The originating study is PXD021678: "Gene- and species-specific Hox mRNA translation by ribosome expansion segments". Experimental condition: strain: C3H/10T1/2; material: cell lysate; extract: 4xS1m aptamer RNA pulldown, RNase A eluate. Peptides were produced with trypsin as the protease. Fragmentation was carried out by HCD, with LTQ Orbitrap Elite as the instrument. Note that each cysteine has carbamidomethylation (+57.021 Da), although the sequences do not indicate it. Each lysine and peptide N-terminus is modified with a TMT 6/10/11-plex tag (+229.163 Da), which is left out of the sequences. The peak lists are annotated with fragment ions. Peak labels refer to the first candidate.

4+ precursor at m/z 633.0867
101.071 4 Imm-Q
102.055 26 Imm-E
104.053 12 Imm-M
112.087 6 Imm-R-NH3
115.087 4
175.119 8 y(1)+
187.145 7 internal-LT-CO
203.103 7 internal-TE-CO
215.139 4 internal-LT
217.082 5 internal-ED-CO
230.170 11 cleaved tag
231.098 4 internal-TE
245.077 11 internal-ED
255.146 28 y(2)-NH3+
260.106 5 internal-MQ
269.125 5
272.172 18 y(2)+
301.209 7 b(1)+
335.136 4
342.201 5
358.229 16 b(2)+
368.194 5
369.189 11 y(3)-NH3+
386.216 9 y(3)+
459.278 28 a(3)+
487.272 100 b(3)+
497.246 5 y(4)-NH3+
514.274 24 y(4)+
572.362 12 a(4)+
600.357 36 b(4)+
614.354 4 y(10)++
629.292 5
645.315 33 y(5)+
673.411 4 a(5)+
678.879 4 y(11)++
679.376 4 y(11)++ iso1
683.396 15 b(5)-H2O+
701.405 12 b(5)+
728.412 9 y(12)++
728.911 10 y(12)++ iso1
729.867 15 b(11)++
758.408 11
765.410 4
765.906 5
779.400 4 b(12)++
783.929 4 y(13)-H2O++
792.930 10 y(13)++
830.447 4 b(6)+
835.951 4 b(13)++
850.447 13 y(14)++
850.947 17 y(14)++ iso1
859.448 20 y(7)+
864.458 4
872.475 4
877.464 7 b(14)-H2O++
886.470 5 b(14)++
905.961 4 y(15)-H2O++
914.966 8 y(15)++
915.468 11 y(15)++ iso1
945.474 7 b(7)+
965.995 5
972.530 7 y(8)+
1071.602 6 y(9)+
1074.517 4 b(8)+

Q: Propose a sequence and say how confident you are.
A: AGELTEDEVERVITIMQNPR
Match confidence: 99%

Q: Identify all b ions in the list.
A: b1, b2, b3, b4, b5, b6, b7, b8, b11, b12, b13 and b14.

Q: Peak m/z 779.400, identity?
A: That's b(12)++ at m/z 779.400, in other words the first 12 residues (AGELTEDEVERV), charge 2+.